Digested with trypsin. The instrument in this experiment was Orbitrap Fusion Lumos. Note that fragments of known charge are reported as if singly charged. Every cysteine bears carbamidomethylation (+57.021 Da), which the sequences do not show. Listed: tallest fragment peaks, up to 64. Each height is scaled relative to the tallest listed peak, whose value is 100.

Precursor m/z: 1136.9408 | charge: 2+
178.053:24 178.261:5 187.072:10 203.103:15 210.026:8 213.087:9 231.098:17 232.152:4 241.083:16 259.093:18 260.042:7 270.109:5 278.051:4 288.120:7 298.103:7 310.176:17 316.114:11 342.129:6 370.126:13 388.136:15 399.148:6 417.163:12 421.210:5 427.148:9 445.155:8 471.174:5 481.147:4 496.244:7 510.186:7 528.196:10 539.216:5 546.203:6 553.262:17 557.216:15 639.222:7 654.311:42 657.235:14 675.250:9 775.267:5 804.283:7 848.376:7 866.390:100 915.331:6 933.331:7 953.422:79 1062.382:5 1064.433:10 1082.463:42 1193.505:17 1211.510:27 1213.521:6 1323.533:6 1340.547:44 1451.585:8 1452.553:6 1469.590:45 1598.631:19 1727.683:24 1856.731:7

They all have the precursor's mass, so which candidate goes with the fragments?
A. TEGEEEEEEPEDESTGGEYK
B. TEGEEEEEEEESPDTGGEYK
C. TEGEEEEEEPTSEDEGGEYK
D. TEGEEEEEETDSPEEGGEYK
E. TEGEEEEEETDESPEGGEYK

Selected: B, TEGEEEEEEEESPDTGGEYK. Match counts for b and y ions: 18 for A, 21 for B, 17 for C, 17 for D and 18 for E.

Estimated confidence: very strong, 99%
Explained peaks: [(310.176, "y2"), (496.244, "y4"), (553.262, "y5"), (654.311, "y6"), (866.390, "y8"), (953.422, "y9"), (1082.463, "y10"), (1211.510, "y11"), (1340.547, "y12"), (1469.590, "y13"), (1598.631, "y14"), (1727.683, "y15"), (1856.731, "y16"), (231.098, "b2"), (288.120, "b3"), (417.163, "b4"), (546.203, "b5"), (675.250, "b6"), (804.283, "b7"), (933.331, "b8"), (1062.382, "b9"), (421.210, "y3-H2O"), (848.376, "y8-H2O"), (1193.505, "y11-H2O"), (1323.533, "y12-NH3"), (1451.585, "y13-H2O"), (1452.553, "y13-NH3"), (213.087, "b2-H2O"), (270.109, "b3-H2O"), (399.148, "b4-H2O"), (528.196, "b5-H2O"), (657.235, "b6-H2O"), (915.331, "b8-H2O"), (203.103, "a2"), (187.072, "int. EG"), (241.083, "int. EE-H2O"), (259.093, "int. EE"), (298.103, "int. EGE-H2O"), (316.114, "int. EGE"), (370.126, "int. EEE-H2O"), (388.136, "int. EEE"), (445.155, "int. EGEE")]